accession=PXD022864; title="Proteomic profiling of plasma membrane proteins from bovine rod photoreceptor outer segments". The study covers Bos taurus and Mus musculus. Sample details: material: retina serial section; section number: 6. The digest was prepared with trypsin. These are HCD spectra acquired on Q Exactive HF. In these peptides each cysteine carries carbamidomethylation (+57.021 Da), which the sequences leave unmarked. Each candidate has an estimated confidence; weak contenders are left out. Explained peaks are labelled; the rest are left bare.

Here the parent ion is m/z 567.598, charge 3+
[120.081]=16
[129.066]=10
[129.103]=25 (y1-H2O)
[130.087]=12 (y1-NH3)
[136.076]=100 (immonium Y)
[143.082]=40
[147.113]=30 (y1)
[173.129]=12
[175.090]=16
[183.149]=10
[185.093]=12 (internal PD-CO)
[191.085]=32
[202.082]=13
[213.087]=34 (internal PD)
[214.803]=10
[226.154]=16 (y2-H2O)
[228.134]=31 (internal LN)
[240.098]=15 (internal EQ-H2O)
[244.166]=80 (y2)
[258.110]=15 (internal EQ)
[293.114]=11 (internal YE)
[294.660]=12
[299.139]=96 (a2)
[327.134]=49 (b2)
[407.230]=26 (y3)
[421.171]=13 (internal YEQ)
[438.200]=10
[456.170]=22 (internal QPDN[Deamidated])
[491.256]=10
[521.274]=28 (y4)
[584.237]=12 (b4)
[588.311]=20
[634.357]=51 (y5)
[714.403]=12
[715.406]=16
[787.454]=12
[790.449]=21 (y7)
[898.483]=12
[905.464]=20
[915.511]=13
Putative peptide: YYEQPDN[Deamidated]GVLNYPK
How sure: 0.98
PTMs: deamidation on N7
Elemental formula: C78H109N17O26
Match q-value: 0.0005